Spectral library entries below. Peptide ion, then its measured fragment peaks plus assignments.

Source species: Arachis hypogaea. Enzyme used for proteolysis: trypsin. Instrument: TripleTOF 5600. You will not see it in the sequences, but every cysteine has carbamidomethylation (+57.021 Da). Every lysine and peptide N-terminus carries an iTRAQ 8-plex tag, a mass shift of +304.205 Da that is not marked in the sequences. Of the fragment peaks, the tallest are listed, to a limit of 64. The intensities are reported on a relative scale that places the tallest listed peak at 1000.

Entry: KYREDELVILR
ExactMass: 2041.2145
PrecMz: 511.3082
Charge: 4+
mzs: [112.086,132.070,136.075,138.036,141.094,143.100,145.099,147.107,156.112,158.092,159.102,161.110,163.111,165.117,175.119,185.164,199.180,201.182,203.183,213.158,219.192,221.193,243.135,271.176,288.204,305.207,305.210,342.205,384.262,401.286,418.299,451.302,498.768,500.357,580.349,613.438,632.395,653.356,724.475,737.505,742.485,821.486,857.505,986.536,986.564,996.535,1039.618,1039.657,1228.751,1283.710,1300.736,1401.786,1412.768,1429.779,1514.878,1542.866,1641.914,1737.997,1738.013,1824.051,1881.107,1895.105,1899.093,2042.209]
intensities: [50,38,101,42,62,83,70,60,70,113,55,66,64,41,481,57,38,251,76,66,117,42,43,145,102,77,71,40,41,249,32,42,38,249,39,168,34,36,58,148,278,52,39,33,41,41,32,37,56,117,548,119,54,371,66,255,96,86,75,62,114,74,162,1000]
annotation: ["imm. R-NH3",null,"imm. Y",null,null,null,null,null,null,"y1-NH3",null,null,null,null,"y1","int(LV-CO)",null,null,null,"int(LV)",null,null,"int(EL)","y2-NH3","y2",null,"tag ion",null,"y3-NH3","y3",null,null,null,"y4",null,"y5",null,"y10^2","y6-H2O","b1","y6","b8^2","y7",null,"y8",null,null,"b3-NH3",null,"b5-NH3","b5","a6","b6-NH3","b6","a7","b7","b8","b9-NH3",null,null,null,null,null,"parent"]
How sure: very high

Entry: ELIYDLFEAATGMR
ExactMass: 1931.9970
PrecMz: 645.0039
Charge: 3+
mzs: [110.072,136.073,143.106,145.101,159.080,163.101,175.115,201.179,203.184,219.195,255.086,259.094,261.102,277.117,305.208,346.151,376.237,392.240,434.246,434.266,436.242,451.310,451.328,464.230,480.765,519.335,522.344,532.341,535.257,547.325,547.352,566.349,579.376,606.298,607.321,636.389,636.420,657.344,658.856,660.414,661.438,665.259,707.415,716.335,735.334,735.365,767.420,781.411,828.496,872.544,883.409,938.500,938.543,939.521,1051.606,1061.572,1089.545,1089.554,1188.617,1289.634,1431.716,1530.787,1656.793,1674.829]
intensities: [322,679,386,287,290,321,291,515,297,384,612,873,360,321,352,254,327,224,716,716,255,885,495,384,283,224,385,299,289,582,966,294,255,579,225,967,324,257,256,809,256,354,355,418,549,290,257,271,588,243,518,649,422,666,796,264,239,695,456,447,1000,463,511,482]
annotation: [null,"imm. Y",null,null,null,null,"y1",null,null,null,null,null,null,null,"tag ion","y3-NH3",null,null,"b1",null,null,null,null,null,null,"a2",null,null,"y5",null,null,null,null,"y6",null,null,null,null,null,"b3",null,null,null,null,"y7",null,null,null,null,null,null,"b5",null,null,null,null,null,null,null,null,null,null,null,null]
How sure: very high

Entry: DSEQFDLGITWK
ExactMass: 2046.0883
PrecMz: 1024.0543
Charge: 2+
mzs: [136.074,138.048,141.099,143.100,145.102,147.113,159.092,161.110,163.099,175.117,187.079,188.109,201.181,203.182,219.192,221.194,255.088,259.097,305.213,388.187,420.230,420.248,451.292,451.310,451.328,452.270,457.220,507.259,535.260,538.266,608.306,618.294,636.322,637.384,684.320,738.460,764.369,766.430,831.398,848.450,862.437,866.441,882.467,907.462,908.542,925.497,966.042,980.500,1005.492,1005.593,1008.467,1021.641,1026.436,1026.478,1139.547,1150.622,1196.550,1283.696,1309.682,1310.649,1393.712,1410.718,2028.044,2046.154]
intensities: [103,84,74,85,104,66,86,76,58,65,65,56,178,150,207,68,65,131,95,141,131,94,85,169,94,55,77,66,58,58,68,57,90,65,74,74,83,56,55,83,74,75,75,70,77,77,84,67,89,84,65,66,85,265,187,58,75,58,131,93,67,88,154,1000]
annotation: [null,null,null,null,null,null,"imm. W",null,null,null,null,null,null,null,null,null,null,null,"tag ion",null,null,"b1",null,"y1",null,null,null,null,null,null,null,"b3-H2O","b3",null,null,"y3","b4",null,null,null,null,null,null,null,"y5",null,null,null,null,null,"b6-H2O","y6",null,"b6","b7",null,"b8",null,"b9",null,"b10-NH3","b10",null,null]
How sure: very high

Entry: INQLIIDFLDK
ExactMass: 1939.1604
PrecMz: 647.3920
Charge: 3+
mzs: [132.076,141.097,143.101,145.102,145.115,147.109,153.107,201.123,201.181,203.185,215.118,217.088,219.191,221.196,229.121,233.131,233.165,235.107,243.107,263.102,266.674,275.186,304.234,305.208,312.153,342.198,348.156,387.244,390.299,390.312,418.293,418.313,451.313,531.380,532.333,532.362,549.358,549.382,566.319,566.348,566.374,632.398,633.383,655.391,660.393,660.399,661.415,679.427,745.482,745.520,760.504,773.471,773.496,826.487,826.508,858.568,886.542,886.574,941.527,1054.619,1114.650,1114.677,1114.704,1114.730]
intensities: [62,120,130,127,50,96,55,62,346,112,43,45,201,57,92,55,60,94,84,68,62,53,53,316,43,44,62,86,60,60,623,161,401,108,331,132,98,79,83,370,54,89,46,46,124,1000,139,158,124,45,63,505,347,64,52,50,177,179,105,95,79,90,90,57]
annotation: [null,null,null,null,null,null,null,null,null,null,null,null,null,null,null,null,null,"int(DF-CO)","int(NQ)","int(DF)",null,null,null,null,null,null,null,null,"a1",null,"b1",null,"y1",null,"b2",null,null,null,null,"y2",null,"a3",null,null,null,"b3","y3-H2O","y3","a4",null,null,"b4",null,"y4",null,"a5",null,"b5","y5","y6",null,"b7",null,null]
How sure: very high

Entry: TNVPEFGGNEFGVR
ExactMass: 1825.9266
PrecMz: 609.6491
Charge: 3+
mzs: [110.071,136.075,143.100,145.101,145.111,147.109,159.089,160.087,161.108,163.103,175.120,195.090,199.109,201.183,203.182,205.191,219.190,221.195,227.106,255.092,259.093,305.209,323.217,331.211,362.229,368.184,376.158,388.249,404.280,406.259,418.305,434.249,435.247,440.273,451.319,478.278,492.319,502.288,505.319,520.294,520.319,547.345,548.369,562.359,589.372,591.364,619.351,619.374,621.408,676.391,703.422,707.375,778.369,779.391,818.457,835.400,835.427,845.473,903.551,982.461,982.500,1111.527,1191.578,1208.590]
intensities: [439,341,176,176,154,200,220,162,134,219,312,131,241,625,252,142,402,145,274,164,186,252,191,98,142,90,100,311,241,230,123,353,140,101,393,246,108,264,106,1000,373,132,144,98,97,156,132,328,90,119,109,100,110,102,231,229,307,97,119,148,208,186,95,221]
annotation: [null,null,null,null,null,null,null,null,null,null,"y1",null,null,null,null,null,null,null,null,null,null,null,null,"y3",null,null,null,null,null,"b1",null,null,null,null,null,"y4",null,"b2-H2O",null,"b2",null,null,null,null,null,null,null,"b3",null,null,null,null,null,null,null,"y8",null,"b5",null,"y9",null,"y10",null,"y11"]
How sure: very high